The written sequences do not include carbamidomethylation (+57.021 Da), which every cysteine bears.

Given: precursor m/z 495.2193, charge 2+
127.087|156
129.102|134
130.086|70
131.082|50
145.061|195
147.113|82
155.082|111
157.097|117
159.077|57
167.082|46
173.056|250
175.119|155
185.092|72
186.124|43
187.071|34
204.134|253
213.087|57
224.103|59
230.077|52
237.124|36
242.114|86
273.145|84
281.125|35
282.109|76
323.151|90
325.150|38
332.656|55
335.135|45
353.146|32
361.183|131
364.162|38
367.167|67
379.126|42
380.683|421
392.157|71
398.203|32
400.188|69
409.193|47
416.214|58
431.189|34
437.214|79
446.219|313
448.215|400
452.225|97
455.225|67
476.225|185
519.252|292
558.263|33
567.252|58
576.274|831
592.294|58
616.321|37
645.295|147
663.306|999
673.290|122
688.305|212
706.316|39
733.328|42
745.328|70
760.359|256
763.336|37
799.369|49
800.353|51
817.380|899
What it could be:
#1 (carb)-Q(deam)GPSGASGER (confidence 0.99)
Modified residues: carbamylation on the N-terminus and deamidation on Q1
Elemental formula: C37H60N14O18
Calculated mass: 988.4210 Da
Backbone bonds with an ion: 8 of 9
Protein's organism: Homo sapiens
Observed mass: 988.424 Da
Fragment assignments: 663.306 -> y(7); 817.380 -> y(9); 576.274 -> y(6); 380.683 -> y(8)^2; 448.215 -> y(4); 519.252 -> y(5); 760.359 -> y(8); 173.056 -> b(1); 145.061 -> a(1); 127.087 -> int. GP-CO; 175.119 -> y(1); 645.295 -> y(7)-H2O; 361.183 -> y(3); 157.097 -> int. PS-CO; 155.082 -> int. GP; 323.151 -> y(7)-H2O^2; 242.114 -> int. GPS; 185.092 -> int. PS; 400.188 -> y(9)-H2O^2; 224.103 -> int. GPS-H2O; 159.077 -> int. AS; 230.077 -> b(2); 800.353 -> y(9)-NH3; 131.082 -> int. AS-CO; 799.369 -> y(9)-H2O; 409.193 -> y(9)^2; 167.082 -> int. PS-H2O; 431.189 -> y(4)-NH3; 187.071 -> int. GE; 558.263 -> y(6)-H2O

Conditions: In terms of species, the sample is from Homo sapiens. Protein digestion was performed with trypsin. Fragmentation = HCD.